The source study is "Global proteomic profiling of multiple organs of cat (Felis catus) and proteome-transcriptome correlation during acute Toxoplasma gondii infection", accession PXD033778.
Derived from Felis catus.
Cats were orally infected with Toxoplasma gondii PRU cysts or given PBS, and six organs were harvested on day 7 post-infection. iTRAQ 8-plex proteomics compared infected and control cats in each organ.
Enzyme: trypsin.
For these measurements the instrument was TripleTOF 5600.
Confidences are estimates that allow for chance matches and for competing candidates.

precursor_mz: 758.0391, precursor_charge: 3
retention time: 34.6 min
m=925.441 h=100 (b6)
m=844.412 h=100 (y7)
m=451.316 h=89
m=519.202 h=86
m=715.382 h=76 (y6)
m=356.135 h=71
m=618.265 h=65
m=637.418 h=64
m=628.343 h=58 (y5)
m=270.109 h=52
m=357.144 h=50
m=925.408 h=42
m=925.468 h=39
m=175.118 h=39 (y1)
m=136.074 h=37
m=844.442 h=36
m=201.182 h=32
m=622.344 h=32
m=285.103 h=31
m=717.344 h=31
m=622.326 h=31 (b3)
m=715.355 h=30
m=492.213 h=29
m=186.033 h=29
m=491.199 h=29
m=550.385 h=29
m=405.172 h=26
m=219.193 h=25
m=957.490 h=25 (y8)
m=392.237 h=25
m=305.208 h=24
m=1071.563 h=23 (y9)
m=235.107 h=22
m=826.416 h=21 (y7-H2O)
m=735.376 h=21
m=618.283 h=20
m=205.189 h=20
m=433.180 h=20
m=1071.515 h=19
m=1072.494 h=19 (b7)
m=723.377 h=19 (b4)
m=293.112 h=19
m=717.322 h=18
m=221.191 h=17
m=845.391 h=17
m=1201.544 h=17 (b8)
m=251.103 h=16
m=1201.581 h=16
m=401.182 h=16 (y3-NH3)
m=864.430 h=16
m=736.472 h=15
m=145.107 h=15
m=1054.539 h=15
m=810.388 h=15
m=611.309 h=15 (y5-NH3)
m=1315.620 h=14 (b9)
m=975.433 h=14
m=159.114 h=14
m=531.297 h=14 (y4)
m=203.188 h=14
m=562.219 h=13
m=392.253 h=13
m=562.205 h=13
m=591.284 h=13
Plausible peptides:
  [+304.2054]-STETSDFENIESPLNER (99%)
Mods: an iTRAQ 8-plex tag on the N-terminus | Molecular formula: C88[13C]7H150N25[15N]O38 | Theoretical neutral mass: 2271.0810 Da | Precursor mass error: +6.4 ppm | Share of listed intensity explained: 30% | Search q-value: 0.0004 | Source protein: Ubiquitin carboxyl-terminal hydrolase 47 (USP47, A0ABI7XNR2) | Residues: 900-916 | Taxon: Felis catus | Neutral mass: 2271.095 Da